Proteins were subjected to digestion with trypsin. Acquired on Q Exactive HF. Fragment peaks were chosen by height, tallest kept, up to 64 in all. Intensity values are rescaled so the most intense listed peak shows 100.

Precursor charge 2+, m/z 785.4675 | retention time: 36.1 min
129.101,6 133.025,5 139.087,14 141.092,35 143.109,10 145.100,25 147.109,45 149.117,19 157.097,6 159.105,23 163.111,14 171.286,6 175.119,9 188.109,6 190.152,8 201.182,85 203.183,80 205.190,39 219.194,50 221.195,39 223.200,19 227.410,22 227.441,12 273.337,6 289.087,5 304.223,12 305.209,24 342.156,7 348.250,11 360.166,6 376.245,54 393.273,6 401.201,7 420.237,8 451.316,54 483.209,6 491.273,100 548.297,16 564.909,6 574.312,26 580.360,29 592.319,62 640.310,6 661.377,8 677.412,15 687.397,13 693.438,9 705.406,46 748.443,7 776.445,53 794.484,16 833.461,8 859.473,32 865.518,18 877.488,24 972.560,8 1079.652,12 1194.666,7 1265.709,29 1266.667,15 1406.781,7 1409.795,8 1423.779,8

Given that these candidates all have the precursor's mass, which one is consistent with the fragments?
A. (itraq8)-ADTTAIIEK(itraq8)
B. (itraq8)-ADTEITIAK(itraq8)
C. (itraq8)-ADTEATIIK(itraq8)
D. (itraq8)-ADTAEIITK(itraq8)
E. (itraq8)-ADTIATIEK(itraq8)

E; (itraq8)-ADTIATIEK(itraq8). Looking at matched b and y ions, we get 9 for A, 6 for B, 6 for C, 6 for D and 13 for E.

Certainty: very high
Interpreted peaks:
- intact tag, 305.209
- a(1), 348.250
- b(1), 376.245
- internal DTIA, 401.201
- y(1), 451.316
- b(2), 491.273
- b(3)-H2O, 574.312
- y(2), 580.360
- b(3), 592.319
- a(4), 677.412
- b(4)-H2O, 687.397
- y(3), 693.438
- b(4), 705.406
- a(5), 748.443
- b(5), 776.445
- y(4), 794.484
- b(6)-H2O, 859.473
- y(5), 865.518
- b(6), 877.488
- b(7)-H2O, 972.560
- y(7), 1079.652
- y(8), 1194.666